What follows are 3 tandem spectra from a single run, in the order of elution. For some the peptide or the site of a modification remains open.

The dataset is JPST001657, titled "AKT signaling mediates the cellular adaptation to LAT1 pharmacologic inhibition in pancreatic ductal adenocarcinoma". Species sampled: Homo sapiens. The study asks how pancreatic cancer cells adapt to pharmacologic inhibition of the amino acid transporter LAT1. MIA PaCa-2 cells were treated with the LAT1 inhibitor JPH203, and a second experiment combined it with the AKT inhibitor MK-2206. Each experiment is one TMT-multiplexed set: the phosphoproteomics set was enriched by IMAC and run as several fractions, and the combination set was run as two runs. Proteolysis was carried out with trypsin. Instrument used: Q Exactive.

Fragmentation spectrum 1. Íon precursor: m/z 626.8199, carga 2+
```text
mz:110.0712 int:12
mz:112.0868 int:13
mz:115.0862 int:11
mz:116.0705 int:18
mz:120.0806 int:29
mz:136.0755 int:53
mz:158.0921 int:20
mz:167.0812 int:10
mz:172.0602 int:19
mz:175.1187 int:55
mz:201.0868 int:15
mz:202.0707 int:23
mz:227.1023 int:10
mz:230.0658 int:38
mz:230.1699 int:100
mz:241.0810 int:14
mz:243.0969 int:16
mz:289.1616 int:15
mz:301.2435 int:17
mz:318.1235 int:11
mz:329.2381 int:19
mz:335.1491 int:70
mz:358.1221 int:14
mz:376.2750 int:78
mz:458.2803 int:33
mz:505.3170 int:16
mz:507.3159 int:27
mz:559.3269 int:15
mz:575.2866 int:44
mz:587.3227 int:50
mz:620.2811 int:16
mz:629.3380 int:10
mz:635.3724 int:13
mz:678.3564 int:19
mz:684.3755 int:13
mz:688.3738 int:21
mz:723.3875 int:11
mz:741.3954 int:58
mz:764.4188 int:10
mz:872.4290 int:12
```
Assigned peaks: {"175.1187": "y_1", "289.1616": "y_2", "678.3564": "y_5", "575.2866": "b_3", "688.3738": "b_4", "158.0921": "y_1-NH3", "112.0868": "immonium R-NH3", "120.0806": "immonium F", "230.1699": "intact tag"}
Matches:
* (tmt)-TEDLFENR | 65%
* something unlisted | 35%

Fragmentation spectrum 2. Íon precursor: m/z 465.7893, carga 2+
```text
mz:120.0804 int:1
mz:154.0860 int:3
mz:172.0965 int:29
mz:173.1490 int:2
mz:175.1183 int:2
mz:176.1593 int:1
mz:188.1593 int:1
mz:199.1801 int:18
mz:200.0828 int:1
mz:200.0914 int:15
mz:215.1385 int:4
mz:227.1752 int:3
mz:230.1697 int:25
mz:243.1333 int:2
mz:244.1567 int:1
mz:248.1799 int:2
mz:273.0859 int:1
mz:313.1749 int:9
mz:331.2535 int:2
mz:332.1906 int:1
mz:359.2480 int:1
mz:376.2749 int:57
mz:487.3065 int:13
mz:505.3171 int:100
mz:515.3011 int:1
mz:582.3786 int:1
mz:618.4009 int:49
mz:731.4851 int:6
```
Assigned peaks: no ion series assigned
Matches: no peptide assigned

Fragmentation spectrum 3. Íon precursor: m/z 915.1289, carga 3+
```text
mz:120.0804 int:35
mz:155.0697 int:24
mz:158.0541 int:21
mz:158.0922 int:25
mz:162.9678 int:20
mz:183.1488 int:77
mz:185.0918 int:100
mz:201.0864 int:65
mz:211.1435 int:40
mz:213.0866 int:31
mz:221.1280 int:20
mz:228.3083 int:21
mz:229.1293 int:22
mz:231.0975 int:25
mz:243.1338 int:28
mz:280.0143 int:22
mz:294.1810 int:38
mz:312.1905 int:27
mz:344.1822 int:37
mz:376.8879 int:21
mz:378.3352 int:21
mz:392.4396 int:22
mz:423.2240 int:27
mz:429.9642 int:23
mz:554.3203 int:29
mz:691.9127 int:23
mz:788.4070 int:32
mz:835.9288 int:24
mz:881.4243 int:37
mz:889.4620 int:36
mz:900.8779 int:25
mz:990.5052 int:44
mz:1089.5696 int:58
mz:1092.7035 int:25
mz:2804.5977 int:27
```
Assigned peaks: {"788.4070": "y_6", "889.4620": "y_7", "990.5052": "y_8", "1089.5696": "y_9", "185.0918": "b_2", "158.0922": "y_1-NH3", "229.1293": "y_2-NH3", "294.1810": "int. PLT-H2O", "312.1905": "int. PLT", "344.1822": "int. LTE", "554.3203": "int. PLTEL", "120.0804": "immonium F"}
Matches:
* (ac)-AAEPLTELEESIETVVTTFFTFAR | 60%
* something unlisted | 40%